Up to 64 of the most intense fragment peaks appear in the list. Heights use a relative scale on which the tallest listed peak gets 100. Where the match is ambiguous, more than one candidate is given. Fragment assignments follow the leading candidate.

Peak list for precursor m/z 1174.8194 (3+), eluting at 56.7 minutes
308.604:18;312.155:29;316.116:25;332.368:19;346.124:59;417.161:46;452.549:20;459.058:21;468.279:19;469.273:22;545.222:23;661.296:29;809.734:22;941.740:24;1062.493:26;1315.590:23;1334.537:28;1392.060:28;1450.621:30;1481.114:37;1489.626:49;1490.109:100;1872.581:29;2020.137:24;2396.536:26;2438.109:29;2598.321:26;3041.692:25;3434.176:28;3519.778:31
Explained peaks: 1062.493 y9, 1489.626 y25++, 346.124 b3, 417.161 b4, 545.222 b5, 1481.114 y25-NH3++, 312.155 int(PDV), 316.116 int(DEA)
Matches:
1) TDEAQPDVKEEEEEEEGEEEEEEKAEEAEK, probability 60%
2) another sequence or form, probability 40%
Neutral mass: 3521.436 Da

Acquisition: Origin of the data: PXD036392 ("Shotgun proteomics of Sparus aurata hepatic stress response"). The sample under study is from Sparus aurata. The sample: material: liver; trial: overcrowding; time: 54 days. The digestion used trypsin. Mass spectrometer used: Q Exactive.